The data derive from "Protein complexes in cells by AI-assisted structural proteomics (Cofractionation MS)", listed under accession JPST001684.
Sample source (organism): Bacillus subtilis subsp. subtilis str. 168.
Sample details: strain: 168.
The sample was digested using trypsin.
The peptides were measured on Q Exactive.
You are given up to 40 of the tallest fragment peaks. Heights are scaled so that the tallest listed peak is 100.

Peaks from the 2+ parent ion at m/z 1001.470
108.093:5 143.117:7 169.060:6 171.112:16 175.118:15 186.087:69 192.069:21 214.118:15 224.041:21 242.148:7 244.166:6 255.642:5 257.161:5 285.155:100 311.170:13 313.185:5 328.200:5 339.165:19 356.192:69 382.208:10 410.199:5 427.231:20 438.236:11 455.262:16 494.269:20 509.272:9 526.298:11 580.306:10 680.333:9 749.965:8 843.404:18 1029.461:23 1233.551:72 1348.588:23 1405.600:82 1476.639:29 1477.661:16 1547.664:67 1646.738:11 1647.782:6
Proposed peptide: ANVAVAAGN(+0.98)GFGEYGEGYVR
Confidence in the match: 0.98
Elemental formula: C88H128N24O30 | Theoretical neutral mass: 2000.9228 Da | Share of listed intensity explained: 85% | Cleavages seen: 13 of 19 | Protein match: L-glutamine--4-(methylsulfanyl)-2-oxobutanoate aminotransferase (mtnE, O31665) | Protein's organism: Bacillus subtilis | Observed mass: 2000.925 Da | Order not shown by the fragments: A1-N2, G10-F11, G12-E13, G15-E16, G17-V19
Peak labels: 143.12: internal VA-CO, 169.06: b2-NH3, 171.11: internal VA, 175.12: y1, 186.09: b2, 214.12: internal NV, 242.15: internal AVA, 257.16: a3, 285.16: b3, 313.19: internal AVAA, 328.20: a4, 339.17: b4-NH3, 356.19: b4, 438.24: b5-NH3, 455.26: b5, 494.27: y4, 509.27: b6-NH3, 526.30: b6, 580.31: b7-NH3, 680.33: y6, 843.40: y7, 1029.46: y9, 1233.55: y11, 1348.59: y12, 1405.60: y13, 1476.64: y14, 1547.66: y15, 1646.74: y16